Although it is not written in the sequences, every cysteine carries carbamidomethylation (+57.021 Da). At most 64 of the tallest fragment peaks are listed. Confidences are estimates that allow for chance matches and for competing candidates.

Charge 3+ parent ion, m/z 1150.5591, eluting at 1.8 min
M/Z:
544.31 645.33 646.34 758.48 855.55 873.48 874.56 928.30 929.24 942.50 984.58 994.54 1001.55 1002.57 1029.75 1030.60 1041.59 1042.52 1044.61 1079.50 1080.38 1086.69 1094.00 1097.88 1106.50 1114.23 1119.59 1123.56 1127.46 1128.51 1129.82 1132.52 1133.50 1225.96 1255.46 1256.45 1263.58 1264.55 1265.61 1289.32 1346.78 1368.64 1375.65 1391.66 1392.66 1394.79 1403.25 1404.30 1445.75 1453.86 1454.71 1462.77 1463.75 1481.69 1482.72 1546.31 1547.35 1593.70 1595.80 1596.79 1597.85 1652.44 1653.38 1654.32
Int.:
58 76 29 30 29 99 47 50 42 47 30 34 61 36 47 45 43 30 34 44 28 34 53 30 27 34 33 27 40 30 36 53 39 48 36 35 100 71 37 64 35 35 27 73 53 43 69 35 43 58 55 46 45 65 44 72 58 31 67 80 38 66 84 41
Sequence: DVPGHTSFTNAQLLDIM[+15.9949]MAQDFQDLTGQVIK (0.85); alternatively DVPGHTSFTNAQLLDIMM[+15.9949]AQDFQDLTGQVIK (0.15)
The doubt is over which residue is modified.
PTMs: oxidation on M17; Theoretical neutral mass: 3448.6643 Da; Error: -2.6 ppm; Backbone bonds with an ion: 19 of 30; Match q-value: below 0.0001; Residues whose order the peaks leave open: D1-V2, P3-A11, D21-F22, G27-Q28
Assignments under the best match: y(5) (544.31), y(6) (645.33), y(7) (758.48), y(8) (873.48), y(9) (1001.55), y(11) (1263.58), y(12) (1391.66), y(13) (1462.77), y(14) (1593.70), y(18) 2+ (1041.59), y(29) 3+ (1079.50), b(11) (1127.46), b(12) (1255.46), b(13) (1368.64), b(14) (1481.69), b(15) (1596.79), b(16) 2+ (855.55), b(18) 2+ (994.54), b(20) 2+ (1094.00), b(23) 2+ (1289.32), b(24) 2+ (1346.78), b(25) 2+ (1403.25), b(26) 2+ (1453.86), b(28) 2+ (1546.31), b(29) 2+ (1595.80), b(30) 2+ (1652.44), y(30)-H2O 3+ or y(30)-NH3 3+ (1106.50), y(6) isotope (646.34), y(8) isotope (874.56), y(9) isotope (1002.57), b(11) isotope (1128.51), b(12) isotope (1256.45), y(11) isotope (1264.55), y(12) isotope (1392.66), y(13) isotope (1463.75), b(14) isotope (1482.72), b(15) isotope (1597.85)

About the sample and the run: Cells pelleted and boiled in SDS buffer; SDS-PAGE with six gel slices per lane; TCEP reduction, iodoacetamide alkylation, trypsin digestion; label-free HPLC-ESI-MS/MS on an LTQ Orbitrap Velos Pro. The protease used was trypsin. Instrument: LTQ Orbitrap Velos. The fragment scans are low resolution (about ±0.5 m/z).